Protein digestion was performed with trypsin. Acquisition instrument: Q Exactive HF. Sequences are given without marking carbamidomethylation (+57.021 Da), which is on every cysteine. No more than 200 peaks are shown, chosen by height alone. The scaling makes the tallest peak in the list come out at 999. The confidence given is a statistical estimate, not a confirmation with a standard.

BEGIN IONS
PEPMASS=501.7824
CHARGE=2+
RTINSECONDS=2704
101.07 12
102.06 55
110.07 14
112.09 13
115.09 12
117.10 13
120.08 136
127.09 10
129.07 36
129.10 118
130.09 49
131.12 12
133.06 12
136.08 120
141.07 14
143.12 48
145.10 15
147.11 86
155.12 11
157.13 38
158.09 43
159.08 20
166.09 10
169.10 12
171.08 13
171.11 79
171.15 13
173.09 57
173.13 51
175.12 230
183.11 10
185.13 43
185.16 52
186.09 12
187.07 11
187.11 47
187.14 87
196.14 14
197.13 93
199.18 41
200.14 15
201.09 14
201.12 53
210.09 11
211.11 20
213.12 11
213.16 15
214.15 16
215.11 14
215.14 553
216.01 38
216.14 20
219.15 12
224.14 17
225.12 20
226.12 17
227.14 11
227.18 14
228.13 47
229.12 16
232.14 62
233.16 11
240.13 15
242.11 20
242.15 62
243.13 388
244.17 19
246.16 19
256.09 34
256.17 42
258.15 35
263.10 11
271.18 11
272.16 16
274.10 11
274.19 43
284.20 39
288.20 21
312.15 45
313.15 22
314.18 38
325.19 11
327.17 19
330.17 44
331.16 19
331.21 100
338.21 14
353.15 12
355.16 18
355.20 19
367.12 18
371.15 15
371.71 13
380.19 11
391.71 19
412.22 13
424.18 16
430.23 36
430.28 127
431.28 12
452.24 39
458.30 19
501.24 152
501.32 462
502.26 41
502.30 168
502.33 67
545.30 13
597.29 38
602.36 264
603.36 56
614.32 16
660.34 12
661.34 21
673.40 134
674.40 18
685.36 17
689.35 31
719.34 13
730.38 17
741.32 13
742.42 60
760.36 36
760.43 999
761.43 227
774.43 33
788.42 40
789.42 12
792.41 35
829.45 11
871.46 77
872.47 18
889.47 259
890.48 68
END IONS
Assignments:
175.12	y1 +R
232.14	y2 +G
331.21	y3 +V
430.28	y4 +V
602.36	y6 +TA
673.40	y7 +A
760.43	y8 +S
889.47	y9 +E
243.13	b2 +IE
330.17	b3 +S
158.09	y1-NH3
215.11	y2-NH3
314.18	y3-NH3
742.42	y8-H2O
371.71	y8-H2O^2
871.46	y9-H2O
225.12	b2-H2O
312.15	b3-H2O
215.14	a2
141.07	int(SA-H2O)
143.12	int(AV-CO)
145.10	int(AT-CO)
159.08	int(SA)
171.11	int(AV)
173.09	int(AT)
256.17	int(VVG)
272.16	int(TAV)
331.16	int(SATA)
102.06	Imm-E
112.09	Imm-R-NH3
216.14	a2 isotope
431.28	y4 isotope
603.36	y6 isotope
674.40	y7 isotope
761.43	y8 isotope
872.47	y9-H2O isotope
890.48	y9 isotope
Candidates, best first: {"IESATAVVGR": "very high"}
Modified residues: none
Chemical formula: C42H75N13O15
Calculated mass: 1001.5506 Da
Mass error: -0.3 ppm
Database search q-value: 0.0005
Protein's organism: Stylophora pistillata
Order not shown by the fragments: T5-A6